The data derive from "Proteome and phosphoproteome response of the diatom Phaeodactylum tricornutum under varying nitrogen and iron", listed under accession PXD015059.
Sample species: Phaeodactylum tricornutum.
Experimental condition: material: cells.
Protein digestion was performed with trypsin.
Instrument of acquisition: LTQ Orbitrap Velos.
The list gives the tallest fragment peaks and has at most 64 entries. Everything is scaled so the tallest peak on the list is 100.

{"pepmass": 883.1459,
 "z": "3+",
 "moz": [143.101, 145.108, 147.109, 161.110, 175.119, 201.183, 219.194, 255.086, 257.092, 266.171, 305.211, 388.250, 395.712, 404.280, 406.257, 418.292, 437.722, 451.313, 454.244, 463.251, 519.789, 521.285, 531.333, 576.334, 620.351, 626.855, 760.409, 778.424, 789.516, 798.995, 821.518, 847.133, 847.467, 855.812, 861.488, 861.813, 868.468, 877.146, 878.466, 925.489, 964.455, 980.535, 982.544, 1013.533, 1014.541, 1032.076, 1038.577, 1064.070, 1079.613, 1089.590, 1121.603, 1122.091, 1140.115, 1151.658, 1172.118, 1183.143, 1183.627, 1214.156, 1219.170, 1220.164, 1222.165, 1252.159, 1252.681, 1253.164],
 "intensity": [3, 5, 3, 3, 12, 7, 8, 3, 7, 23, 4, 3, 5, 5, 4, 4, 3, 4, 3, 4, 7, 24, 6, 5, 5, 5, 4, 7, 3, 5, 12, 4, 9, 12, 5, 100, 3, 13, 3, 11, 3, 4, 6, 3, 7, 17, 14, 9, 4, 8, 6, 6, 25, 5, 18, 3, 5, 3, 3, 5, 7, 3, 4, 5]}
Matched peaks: 861.81 (parent-CH4SO+++), 521.29 (b2), 266.17 (y4++), 1032.08 (y19-CH4SO++), 1038.58 (b7), 877.15 (parent-H2O+++), 175.12 (y1), 925.49 (b6), 1064.07 (y19++), 1089.59 (y20-CH4SO++), 1014.54 (y18++), 778.42 (b5), 982.54 (y18-CH4SO++), 1121.60 (y20++), 531.33 (y4), 620.35 (b3), 1151.66 (b8), 406.26 (b1), 305.21 (tag ion), 760.41 (b5-H2O), 964.46 (y8-NH3)
Matches:
1. (+304.21)-TDVGTFLLTSTILTM(+15.99)SDTVRR | highly likely, 90%
Modified residues: an iTRAQ 8-plex tag on the N-terminus and oxidation on M15; Calculated mass: 2646.4205 Da; Mass error: -1.8 ppm; Intensity explained: 54%; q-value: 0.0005; Source protein: Cation efflux protein cytoplasmic domain-containing protein (PTTT1_LOCUS55249, A0A8J9U0V6); Residues: 120-140; Precursor neutral mass: 2646.416 Da